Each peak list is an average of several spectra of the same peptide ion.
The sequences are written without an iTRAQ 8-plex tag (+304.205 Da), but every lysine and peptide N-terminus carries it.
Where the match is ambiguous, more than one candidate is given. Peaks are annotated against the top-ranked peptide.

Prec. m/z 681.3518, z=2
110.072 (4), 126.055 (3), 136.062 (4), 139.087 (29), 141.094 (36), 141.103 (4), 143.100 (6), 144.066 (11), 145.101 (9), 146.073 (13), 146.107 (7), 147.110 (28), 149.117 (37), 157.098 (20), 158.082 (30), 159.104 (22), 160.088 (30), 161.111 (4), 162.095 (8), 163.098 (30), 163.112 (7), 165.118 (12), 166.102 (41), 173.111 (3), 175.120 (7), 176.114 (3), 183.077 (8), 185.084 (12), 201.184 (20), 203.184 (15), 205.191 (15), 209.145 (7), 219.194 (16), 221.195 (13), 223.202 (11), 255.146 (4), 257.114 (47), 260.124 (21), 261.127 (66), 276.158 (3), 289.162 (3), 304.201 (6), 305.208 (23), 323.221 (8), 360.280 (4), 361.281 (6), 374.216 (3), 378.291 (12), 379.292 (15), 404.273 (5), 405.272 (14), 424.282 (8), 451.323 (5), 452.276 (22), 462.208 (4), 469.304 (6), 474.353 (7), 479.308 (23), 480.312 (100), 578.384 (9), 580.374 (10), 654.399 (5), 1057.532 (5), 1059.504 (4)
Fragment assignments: y1 +R = 175.12; y2-NH3 = 255.15; whole tag = 305.21
Best match: EDLNENAPR 0.60

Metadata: Sample source (organism): Escherichia coli. Fragmented using HCD.